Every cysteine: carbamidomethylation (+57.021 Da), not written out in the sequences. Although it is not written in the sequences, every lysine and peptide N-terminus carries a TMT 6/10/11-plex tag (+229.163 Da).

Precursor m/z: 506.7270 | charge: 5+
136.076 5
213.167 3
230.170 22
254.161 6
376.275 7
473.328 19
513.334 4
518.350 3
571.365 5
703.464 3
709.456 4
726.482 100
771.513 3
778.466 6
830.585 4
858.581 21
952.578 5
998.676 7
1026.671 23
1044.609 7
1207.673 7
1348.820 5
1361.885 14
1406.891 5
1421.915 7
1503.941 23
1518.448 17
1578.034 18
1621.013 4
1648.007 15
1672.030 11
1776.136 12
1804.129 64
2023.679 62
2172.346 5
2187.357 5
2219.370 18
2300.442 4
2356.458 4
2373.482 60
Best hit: LSAKPAPPKPEPRPK
Assignment confidence: good, 90%
Runners-up: LSAKPAPPKPEPKPR (speculative, 10%)
Precursor mass error: +0.3 ppm | Cleavages seen: 8 of 14 | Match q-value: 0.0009 | Protein match: High mobility group nucleosome-binding domain-containing protein 4 (HMGN4, O00479) | Protein positions: 28-42 | Organism: Homo sapiens | Precursor neutral mass: 2528.599 Da | Order not shown by the fragments: S2-K4, P5-A6, P8-K9, P10-E11, P12-R13
Labelled peaks under the best match:
- 376.275: y1 +K
- 473.328: y2 +P
- 726.482: y4 +PR
- 952.578: y6 +PE
- 1406.891: y8 +PK
- 1503.941: y9 +P
- 1672.030: y11 +PA
- 2187.357: y14 +SAK
- 858.581: b4
- 1026.671: b6 +PA
- 1578.034: b9 +PPK
- 1804.129: b11 +PE
- 709.456: y4-NH3
- 830.585: a4
- 998.676: a6
- 1776.136: a11
- 254.161: int(PR)
- 778.466: int(PPKPE)
- 230.170: intact tag

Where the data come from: The biological material was derived from Homo sapiens. Sample details: material: esophageal biopsy; multiplexed: Barrett's esophagus, paired adjacent normal and non-Barrett's control biopsies. The proteins had been digested by trypsin. Instrument for these spectra: Q Exactive HF-X. The software merged each recognised isotope cluster into one peak at charge 1.